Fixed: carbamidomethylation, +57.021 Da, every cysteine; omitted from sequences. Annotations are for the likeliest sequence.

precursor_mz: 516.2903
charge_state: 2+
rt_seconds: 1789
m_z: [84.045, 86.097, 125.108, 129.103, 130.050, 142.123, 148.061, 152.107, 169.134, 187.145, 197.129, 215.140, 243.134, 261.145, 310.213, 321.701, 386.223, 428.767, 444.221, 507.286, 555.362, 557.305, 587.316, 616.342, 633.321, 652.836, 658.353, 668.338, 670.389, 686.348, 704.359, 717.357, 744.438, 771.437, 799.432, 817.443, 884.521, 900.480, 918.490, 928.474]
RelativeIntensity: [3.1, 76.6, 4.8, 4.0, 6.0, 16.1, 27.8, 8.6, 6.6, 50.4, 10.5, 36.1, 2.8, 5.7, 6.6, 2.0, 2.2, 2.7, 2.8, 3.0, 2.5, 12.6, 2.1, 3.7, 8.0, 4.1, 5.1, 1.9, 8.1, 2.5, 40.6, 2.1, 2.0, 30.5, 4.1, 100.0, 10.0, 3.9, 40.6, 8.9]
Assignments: 148.061 = y1, 261.145 = y2, 633.321 = y5, 704.359 = y6, 817.443 = y7, 918.490 = y8, 215.140 = b2, 555.362 = b5, 771.437 = b7, 386.223 = b7(2+), 884.521 = b8, 130.050 = y1-18, 243.134 = y2-18, 686.348 = y6-18, 799.432 = y7-18, 900.480 = y8-18, 197.129 = b2-18, 310.213 = b3-18, 187.145 = a2, 507.286 = prec-18(2+), 444.221 = internal ARTD, 84.045 = Imm-E-18, 86.097 = Imm-L/I
Putative peptide: LTLARTDLE [0.99]
Mods: none
Formula: C44H78N12O16
Calculated mass: 1030.5659 Da
Intensity explained: 83%
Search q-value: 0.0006
Precursor neutral mass: 1030.566 Da
Residues the ladder does not order: T6-D7

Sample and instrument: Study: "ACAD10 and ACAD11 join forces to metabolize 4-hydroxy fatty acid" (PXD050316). Species: Homo sapiens. Conditions of this sample: material: cell lysate affinity pull-down; extract: anti-HA pull-down. Cleavage enzyme: Glu-C. Tandem mass spectra were obtained on Orbitrap Fusion Lumos by means of HCD fragmentation.